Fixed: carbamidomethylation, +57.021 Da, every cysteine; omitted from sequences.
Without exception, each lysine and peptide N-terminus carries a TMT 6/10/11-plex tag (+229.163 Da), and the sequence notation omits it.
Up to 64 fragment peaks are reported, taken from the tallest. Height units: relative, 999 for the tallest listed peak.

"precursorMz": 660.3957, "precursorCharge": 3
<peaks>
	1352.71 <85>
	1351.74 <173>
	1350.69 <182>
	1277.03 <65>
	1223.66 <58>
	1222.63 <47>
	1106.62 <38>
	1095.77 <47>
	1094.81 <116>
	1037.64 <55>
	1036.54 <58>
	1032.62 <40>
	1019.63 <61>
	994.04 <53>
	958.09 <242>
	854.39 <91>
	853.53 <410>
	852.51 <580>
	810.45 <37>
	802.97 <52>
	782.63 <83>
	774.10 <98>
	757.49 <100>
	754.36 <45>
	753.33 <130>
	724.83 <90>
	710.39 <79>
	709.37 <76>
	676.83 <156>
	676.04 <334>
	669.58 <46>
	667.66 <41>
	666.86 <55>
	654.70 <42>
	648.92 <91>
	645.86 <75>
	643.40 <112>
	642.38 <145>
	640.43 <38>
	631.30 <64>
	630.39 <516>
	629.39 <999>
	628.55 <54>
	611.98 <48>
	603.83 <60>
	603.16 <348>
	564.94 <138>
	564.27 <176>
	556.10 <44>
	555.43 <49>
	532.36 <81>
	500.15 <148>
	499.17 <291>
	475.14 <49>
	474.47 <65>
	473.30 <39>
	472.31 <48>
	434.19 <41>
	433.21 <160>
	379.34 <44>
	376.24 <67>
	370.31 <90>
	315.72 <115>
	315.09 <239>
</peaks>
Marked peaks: y4(2+) at 315.09; b5(2+) or y5-H2O(2+) at 370.31; y1 at 376.24; y5(2+) at 379.34; y2 at 433.21; y2 iso1 at 434.19; y6(2+) at 472.31; y3 at 532.36; y8-H2O(2+) at 555.43; y8(2+) at 564.27; b9-H2O(2+) at 603.16; y4 at 629.39; y4 iso1 at 630.39; b4 at 642.38; b10-H2O(2+) at 666.86; y10(2+) at 669.58; b10(2+) at 676.04; b11(2+) at 724.83; y5 at 757.49; b12(2+) at 774.10; b6 at 852.51; b6 iso1 at 853.53; b8 at 1036.54; b9 at 1222.63; y9-NH3 at 1223.66; b10 at 1350.69; b10 iso1 at 1351.74
Proposed peptide: VELAPLPSWQPVGK [confident]
Mods: only the fixed ones; Calculated mass: 1978.1657 Da; Error: -0.2 ppm; Intensity explained: 63%; Protein match: Intercellular adhesion molecule 1 (ICAM1, P05362); Species: Homo sapiens; Observed mass: 1978.165 Da; Order not fixed by the main ion series: V1-A4, P5-L6, P7-S8

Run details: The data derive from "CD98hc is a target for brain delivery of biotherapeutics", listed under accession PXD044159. This sample is of Homo sapiens origin. Cleaved with trypsin. The measurements used Orbitrap Fusion as the mass spectrometer and CID for fragmentation. The fragment scans are low resolution (about ±0.5 m/z).